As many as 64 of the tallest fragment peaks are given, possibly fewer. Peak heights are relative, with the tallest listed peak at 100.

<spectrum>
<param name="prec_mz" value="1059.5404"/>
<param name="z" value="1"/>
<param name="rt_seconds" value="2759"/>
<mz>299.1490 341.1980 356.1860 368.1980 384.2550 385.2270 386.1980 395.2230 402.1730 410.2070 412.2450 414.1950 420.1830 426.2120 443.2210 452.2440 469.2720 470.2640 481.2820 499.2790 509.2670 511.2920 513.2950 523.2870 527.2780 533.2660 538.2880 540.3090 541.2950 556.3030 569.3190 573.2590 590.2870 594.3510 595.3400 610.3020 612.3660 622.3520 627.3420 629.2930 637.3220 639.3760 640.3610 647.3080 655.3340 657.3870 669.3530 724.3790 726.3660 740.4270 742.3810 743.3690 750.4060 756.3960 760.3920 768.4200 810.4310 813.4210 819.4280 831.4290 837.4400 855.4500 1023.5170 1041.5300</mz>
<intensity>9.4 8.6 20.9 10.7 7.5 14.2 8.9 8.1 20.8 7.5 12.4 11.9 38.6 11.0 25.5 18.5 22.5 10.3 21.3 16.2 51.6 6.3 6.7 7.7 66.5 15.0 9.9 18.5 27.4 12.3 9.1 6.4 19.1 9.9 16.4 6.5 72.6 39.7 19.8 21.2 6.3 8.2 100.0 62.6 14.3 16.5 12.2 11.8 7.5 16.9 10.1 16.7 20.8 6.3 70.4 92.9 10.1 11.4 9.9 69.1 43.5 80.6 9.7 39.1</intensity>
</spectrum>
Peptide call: EVALGGLQSW - 0.99
Modified residues: none
Theoretical neutral mass: 1058.5397 Da
Matched intensity: 70%
Fragment ions:
| m/z | ion |
|---|---|
| 420.18 | y3 |
| 533.27 | y4 |
| 590.29 | y5 |
| 647.31 | y6 |
| 760.39 | y7 |
| 831.43 | y8 |
| 527.28 | b6 |
| 640.36 | b7 |
| 768.42 | b8 |
| 855.45 | b9 |
| 402.17 | y3-H2O |
| 573.26 | y5-NH3 |
| 629.29 | y6-H2O |
| 742.38 | y7-H2O |
| 743.37 | y7-NH3 |
| 813.42 | y8-H2O |
| 452.24 | b5-H2O |
| 509.27 | b6-H2O |
| 622.35 | b7-H2O |
| 750.41 | b8-H2O |
| 837.44 | b9-H2O |
| 499.28 | a6 |
| 612.37 | a7 |
| 740.43 | a8 |
| 1041.53 | precursor-H2O |
| 356.19 | int GGLQ |
| 386.20 | int GLQS |

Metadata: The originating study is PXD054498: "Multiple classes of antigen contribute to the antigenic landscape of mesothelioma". The material is from Homo sapiens. Conditions of this sample: material: pleural effusion cells; clinical group: epithelioid malignant pleural mesothelioma; extract: HLA class I peptides (W6/32 immunoprecipitation). The peptides were measured without protease digestion. Run on Bruker Daltonics timsTOF series.